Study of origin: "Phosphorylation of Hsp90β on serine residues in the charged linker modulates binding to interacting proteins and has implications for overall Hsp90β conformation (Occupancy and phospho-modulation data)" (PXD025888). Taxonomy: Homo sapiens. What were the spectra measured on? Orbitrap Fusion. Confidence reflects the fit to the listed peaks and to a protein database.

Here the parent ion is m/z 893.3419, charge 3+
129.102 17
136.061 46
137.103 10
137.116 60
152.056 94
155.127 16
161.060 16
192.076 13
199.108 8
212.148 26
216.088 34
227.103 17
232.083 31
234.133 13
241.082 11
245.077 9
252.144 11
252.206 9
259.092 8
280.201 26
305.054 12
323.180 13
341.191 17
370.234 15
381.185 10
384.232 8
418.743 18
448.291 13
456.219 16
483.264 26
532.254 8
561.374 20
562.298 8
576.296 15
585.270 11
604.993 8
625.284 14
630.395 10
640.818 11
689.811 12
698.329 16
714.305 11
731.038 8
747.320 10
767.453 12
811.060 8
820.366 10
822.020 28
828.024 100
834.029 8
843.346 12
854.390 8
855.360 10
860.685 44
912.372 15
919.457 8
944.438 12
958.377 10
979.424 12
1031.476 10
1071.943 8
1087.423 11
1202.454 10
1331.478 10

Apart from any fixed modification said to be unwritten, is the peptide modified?
Yes, it is modified: a heavy SILAC label on R1, phosphorylation on S6, phosphorylation on S8 and a heavy SILAC label on K22.

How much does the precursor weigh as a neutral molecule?
The value is 2677.004 Da, the product of (m/z − 1.00728) and 3.

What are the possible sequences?
R(+10)LPALS(ph)HS(ph)EGEEDEDEEEDEGK(+8)
Chance of being right: 99%

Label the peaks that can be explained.
137.12 -> y1-H2O; 155.13 -> y1; 212.15 -> y2; 252.21 -> a2; 280.20 -> b2; 323.18 -> y3-H2O; 341.19 -> y3; 384.23 -> b7-H3PO4^2+; 448.29 -> b4; 456.22 -> y4; 532.25 -> b9-H3PO4^2+; 561.37 -> b5; 625.28 -> b11-H3PO4^2+; 630.40 -> b6-H3PO4; 689.81 -> b12-H3PO4^2+; 714.31 -> y6; 747.32 -> b13-H3PO4^2+; 767.45 -> b7-H3PO4; 843.35 -> y7; 860.69 -> precursor-H3PO4^3+; 958.38 -> y8; 1087.42 -> y9; 1202.45 -> y10; 1331.48 -> y11

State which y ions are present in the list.
y1, y2, y3, y4, y6, y7, y8, y9, y10 and y11.